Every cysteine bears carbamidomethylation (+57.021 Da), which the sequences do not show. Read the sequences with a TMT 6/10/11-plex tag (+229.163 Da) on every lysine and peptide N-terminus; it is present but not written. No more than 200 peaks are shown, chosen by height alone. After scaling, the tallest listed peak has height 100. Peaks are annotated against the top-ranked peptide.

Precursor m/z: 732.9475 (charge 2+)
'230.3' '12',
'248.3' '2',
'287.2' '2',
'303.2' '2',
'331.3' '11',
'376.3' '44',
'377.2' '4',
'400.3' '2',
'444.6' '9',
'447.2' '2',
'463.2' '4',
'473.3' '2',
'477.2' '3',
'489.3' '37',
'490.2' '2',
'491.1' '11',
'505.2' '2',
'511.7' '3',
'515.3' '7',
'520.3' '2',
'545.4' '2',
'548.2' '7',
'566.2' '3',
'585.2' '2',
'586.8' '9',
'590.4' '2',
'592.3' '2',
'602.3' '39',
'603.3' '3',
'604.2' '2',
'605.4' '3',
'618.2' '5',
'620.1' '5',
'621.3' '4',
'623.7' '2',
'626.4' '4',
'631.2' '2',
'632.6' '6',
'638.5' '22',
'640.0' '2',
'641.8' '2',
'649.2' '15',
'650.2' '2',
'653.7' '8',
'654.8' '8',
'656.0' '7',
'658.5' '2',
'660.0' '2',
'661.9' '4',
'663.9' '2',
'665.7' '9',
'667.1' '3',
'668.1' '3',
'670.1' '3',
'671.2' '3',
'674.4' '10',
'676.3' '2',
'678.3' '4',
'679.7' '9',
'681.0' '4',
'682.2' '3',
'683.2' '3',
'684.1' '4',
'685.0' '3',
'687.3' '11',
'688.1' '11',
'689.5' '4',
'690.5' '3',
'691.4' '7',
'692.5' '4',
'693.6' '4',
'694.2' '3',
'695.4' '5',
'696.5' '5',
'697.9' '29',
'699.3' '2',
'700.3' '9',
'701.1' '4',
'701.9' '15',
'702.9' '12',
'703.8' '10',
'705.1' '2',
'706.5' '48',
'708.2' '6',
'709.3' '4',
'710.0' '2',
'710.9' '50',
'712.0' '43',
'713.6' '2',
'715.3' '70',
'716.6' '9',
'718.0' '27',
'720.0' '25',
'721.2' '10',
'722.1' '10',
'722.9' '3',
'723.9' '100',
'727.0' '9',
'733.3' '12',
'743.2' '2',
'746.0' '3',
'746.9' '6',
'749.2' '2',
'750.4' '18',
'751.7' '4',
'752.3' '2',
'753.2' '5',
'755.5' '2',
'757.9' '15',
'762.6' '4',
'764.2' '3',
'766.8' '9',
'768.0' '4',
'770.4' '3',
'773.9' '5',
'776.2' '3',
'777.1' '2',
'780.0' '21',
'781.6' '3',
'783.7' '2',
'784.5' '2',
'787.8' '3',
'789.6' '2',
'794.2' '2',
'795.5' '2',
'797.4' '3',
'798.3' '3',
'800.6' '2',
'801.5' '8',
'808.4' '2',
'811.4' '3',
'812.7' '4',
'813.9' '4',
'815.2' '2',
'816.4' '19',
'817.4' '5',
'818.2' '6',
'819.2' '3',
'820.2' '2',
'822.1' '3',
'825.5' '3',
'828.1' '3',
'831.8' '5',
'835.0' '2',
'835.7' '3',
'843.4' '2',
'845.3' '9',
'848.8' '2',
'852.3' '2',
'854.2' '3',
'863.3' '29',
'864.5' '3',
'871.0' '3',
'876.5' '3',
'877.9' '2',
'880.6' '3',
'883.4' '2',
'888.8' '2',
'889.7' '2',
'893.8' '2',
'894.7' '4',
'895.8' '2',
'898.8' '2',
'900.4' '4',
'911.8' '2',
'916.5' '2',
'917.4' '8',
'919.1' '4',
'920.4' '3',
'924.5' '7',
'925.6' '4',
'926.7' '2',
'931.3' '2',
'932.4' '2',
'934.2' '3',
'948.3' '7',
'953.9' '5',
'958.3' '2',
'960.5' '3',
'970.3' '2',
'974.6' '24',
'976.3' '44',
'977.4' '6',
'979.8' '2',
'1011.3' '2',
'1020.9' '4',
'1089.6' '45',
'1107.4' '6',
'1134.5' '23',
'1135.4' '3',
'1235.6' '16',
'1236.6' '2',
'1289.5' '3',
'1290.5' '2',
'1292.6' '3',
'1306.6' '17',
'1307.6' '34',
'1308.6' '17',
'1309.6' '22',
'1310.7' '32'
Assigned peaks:
376.3 → y1
489.3 → y2
602.3 → y3
715.3 → y4
816.4 → y5
974.6 → y7
1134.5 → y8
331.3 → b1
491.1 → b2
548.2 → b3
649.2 → b4
750.4 → b5
863.3 → b6
976.3 → b7
1089.6 → b8
631.2 → b4-H2O
845.3 → b6-H2O
723.9 → prec-H2O²⁺
377.2 → y1 iso1
490.2 → y2 iso1
603.3 → y3 iso1
650.2 → b4 iso1
817.4 → y5 iso1
864.5 → b6 iso1
977.4 → b7 iso1
1135.4 → y8 iso1
Possible peptides:
* TCGTTLLLK - 99%
Molecular formula: C59[13C]8H119N13[15N]2O18S
Theoretical neutral mass: 1463.8787 Da
Precursor error: +1.2 ppm
Matched intensity: 35%
Bonds covered: 8 of 8
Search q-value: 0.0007
Order taken from the database: none

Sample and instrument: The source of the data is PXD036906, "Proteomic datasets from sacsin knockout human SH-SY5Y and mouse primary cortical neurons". Sampled organism(s): Mus musculus. Cleaved with trypsin. Peptides were fragmented with CID. Fragment tolerance: 0.5 m/z.